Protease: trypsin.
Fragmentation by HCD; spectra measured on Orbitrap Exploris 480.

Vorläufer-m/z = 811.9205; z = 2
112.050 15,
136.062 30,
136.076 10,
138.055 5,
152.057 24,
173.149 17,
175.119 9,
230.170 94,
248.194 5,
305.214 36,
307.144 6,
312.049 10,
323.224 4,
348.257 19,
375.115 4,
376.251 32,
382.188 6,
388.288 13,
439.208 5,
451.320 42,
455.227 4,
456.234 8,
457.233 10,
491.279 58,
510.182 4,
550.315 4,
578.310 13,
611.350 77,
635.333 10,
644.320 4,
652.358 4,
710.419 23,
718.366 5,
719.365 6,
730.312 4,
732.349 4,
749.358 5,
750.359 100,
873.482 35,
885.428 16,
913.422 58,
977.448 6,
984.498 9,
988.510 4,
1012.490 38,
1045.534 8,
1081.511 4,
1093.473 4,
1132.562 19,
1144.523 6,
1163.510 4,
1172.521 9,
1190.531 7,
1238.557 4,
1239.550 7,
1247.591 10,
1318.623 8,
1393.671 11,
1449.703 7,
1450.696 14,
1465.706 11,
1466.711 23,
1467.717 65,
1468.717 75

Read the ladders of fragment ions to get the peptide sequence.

The precursor ion at m/z 811.9205 carries charge 2+, so its neutral mass is 1621.826 Da.

For the y series, read from the C-terminus and start from water plus a proton (19.018):
y1 451.320: +432.302 = K(+304.21)
y2 611.350: +160.030 = C(+57.02)
y3 710.419: +99.069 = V
y4 873.482: +163.063 = Y
y5 988.510: +115.028 = D
y6 1045.534: +57.024 = G
y7 1132.562: +87.028 = S
y8 1247.591: +115.029 = D
From the last y ion up to MH+: 375.24 = A with the terminal +304.21

b ladder, read from the N-terminal end, beginning with a proton (1.007):
b1 376.251: +375.244 = A with the terminal +304.21
b2 491.279: +115.028 = D
b3 578.310: +87.031 = S
b4 635.333: +57.023 = G
b5 750.359: +115.026 = D
b6 913.422: +163.063 = Y
b7 1012.490: +99.068 = V
b8 1172.521: +160.031 = C(+57.02)
(MH+ - H2O) less the final b ion: 432.30 = K(+304.21)

The peptide assignment is [+304.2071]-ADSGDYVC[+57.0215]K[+304.2071], for which the calculated mass is 1621.827 Da.

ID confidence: 99%
Fragment ions:
| m/z | ion |
|---|---|
| 136.076 | imm Y |
| 305.214 | intact tag |
| 348.257 | a1 |
| 375.115 | DSGD internal |
| 376.251 | b1 |
| 451.320 | y1 |
| 491.279 | b2 |
| 550.315 | a3 |
| 578.310 | b3 |
| 611.350 | y2 |
| 635.333 | b4 |
| 710.419 | y3 |
| 732.349 | b5-H2O |
| 750.359 | b5 |
| 873.482 | y4 |
| 885.428 | a6 |
| 913.422 | b6 |
| 984.498 | a7 |
| 988.510 | y5 |
| 1012.490 | b7 |
| 1045.534 | y6 |
| 1132.562 | y7 |
| 1144.523 | a8 |
| 1172.521 | b8 |
| 1247.591 | y8 |